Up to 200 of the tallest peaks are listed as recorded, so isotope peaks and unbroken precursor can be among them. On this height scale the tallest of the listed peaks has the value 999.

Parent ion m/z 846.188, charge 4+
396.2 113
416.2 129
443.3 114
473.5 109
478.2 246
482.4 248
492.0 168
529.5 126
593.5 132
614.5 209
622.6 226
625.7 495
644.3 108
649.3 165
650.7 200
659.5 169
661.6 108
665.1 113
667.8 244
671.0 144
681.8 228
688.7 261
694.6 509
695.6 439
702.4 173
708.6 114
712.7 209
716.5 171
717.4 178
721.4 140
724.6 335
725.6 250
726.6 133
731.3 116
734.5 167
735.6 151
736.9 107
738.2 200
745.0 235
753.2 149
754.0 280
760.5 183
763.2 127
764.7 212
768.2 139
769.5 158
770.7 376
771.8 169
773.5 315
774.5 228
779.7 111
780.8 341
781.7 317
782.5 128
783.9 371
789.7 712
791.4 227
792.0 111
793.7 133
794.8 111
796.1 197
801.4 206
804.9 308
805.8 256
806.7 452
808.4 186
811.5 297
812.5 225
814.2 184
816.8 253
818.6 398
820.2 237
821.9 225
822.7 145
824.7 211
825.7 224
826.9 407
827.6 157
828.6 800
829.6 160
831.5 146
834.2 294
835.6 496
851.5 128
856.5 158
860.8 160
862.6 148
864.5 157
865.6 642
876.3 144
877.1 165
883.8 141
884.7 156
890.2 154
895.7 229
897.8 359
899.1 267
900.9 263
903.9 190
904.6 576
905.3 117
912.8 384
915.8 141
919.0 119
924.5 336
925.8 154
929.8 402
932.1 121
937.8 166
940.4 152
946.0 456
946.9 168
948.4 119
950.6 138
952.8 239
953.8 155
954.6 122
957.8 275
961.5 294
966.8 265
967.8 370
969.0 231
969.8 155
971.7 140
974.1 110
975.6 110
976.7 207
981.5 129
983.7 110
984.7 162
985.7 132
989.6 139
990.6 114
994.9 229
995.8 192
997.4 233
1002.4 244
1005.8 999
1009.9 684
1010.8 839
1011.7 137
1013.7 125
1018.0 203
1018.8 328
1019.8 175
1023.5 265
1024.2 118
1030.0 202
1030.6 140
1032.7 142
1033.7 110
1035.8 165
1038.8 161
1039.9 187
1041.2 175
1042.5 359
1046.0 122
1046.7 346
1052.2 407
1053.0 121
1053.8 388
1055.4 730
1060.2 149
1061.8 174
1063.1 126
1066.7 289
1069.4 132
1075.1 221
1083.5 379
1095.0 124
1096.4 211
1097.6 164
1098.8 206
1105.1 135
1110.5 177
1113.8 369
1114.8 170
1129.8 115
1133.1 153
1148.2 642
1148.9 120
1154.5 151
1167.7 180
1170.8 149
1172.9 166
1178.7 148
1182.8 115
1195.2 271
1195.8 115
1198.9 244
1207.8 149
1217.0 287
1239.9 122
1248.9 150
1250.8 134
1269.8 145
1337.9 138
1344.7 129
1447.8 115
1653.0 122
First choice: ANSNLLNGVTVDYYGAPTPVQQLASINVPEAR[Label:13C(6)15N(4)] 90%
Mods: a heavy SILAC label on R32
Formula: C142[13C]6H235N37[15N]4O49
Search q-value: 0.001
From protein: Ribosome-recycling factor (frr, A6QGF9)
Residues: 31-62
Protein's organism: Staphylococcus aureus
Residues whose order the peaks leave open: A1-V11, D12-Y13, P17-S25, I26-R32
Peak assignments:
  808.4 y7
  865.6 y16 2+
  900.9 y17 2+
  929.8 y18 2+
  1010.8 y19 2+
  1083.5 b11
  826.9 b16 2+

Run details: The biological material was derived from Staphylococcus aureus subsp. aureus str. Newman. The digesting enzyme was trypsin. Method used for fragmentation: CID. Fragment tolerance: 0.5 m/z.